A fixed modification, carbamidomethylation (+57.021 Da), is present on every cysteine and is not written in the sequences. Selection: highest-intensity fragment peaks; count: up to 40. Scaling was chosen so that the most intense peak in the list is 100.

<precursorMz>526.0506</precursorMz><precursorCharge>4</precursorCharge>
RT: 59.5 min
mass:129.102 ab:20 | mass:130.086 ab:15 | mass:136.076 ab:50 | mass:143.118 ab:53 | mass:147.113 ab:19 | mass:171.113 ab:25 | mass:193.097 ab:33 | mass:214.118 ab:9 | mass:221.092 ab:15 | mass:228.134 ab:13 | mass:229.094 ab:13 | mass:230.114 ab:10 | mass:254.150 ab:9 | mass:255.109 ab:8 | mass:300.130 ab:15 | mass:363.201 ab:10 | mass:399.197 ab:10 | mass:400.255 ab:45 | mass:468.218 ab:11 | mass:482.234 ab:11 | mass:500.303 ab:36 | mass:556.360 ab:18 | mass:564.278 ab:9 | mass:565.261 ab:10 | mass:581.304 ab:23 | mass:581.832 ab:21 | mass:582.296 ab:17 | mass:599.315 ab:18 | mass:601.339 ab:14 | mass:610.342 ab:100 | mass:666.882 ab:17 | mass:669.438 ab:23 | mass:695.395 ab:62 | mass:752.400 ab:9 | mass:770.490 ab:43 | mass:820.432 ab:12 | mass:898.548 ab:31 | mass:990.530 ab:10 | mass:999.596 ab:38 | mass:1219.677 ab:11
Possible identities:
- VNNASLIGLGYTQTLRPGVK	99%
Chemical formula: C93H157N27O28
Monoisotopic mass: 2100.1691 Da
Intensity explained: 92%
Bonds covered: 14 of 19
Protein: Non-selective voltage-gated ion channel VDAC3 (VDAC3, Q9Y277)
Location: 237-256
Taxon: Homo sapiens
Neutral mass: 2100.173 Da
Residues whose order the peaks leave open: V1-N2, N3-A4, S5-L6, P17-V19
Labelled peaks: 147.113 (y1); 400.255 (y4); 556.360 (y5); 669.438 (y6); 770.490 (y7); 898.548 (y8); 999.596 (y9); 500.303 (y9^2); 581.832 (y10^2); 1219.677 (y11); 610.342 (y11^2); 666.882 (y12^2); 695.395 (y13^2); 214.118 (b2); 399.197 (b4); 599.315 (b6); 129.102 (y1-H2O); 130.086 (y1-NH3); 601.339 (y11-H2O^2); 468.218 (b5-H2O); 581.304 (b6-H2O); 582.296 (b6-NH3); 752.400 (b8-NH3); 143.118 (IG-CO internal); 171.113 (IG internal); 193.097 (GY-CO internal); 221.092 (GY internal); 228.134 (GLG internal); 229.094 (NN internal); 230.114 (TQ internal); 254.150 (PGV internal); 300.130 (NNA internal); 136.076 (imm. Y)

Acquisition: Organism: Homo sapiens. Conditions of this sample: material: ejaculated spermatozoa. The protease used was trypsin. For these spectra the fragmentation method was HCD.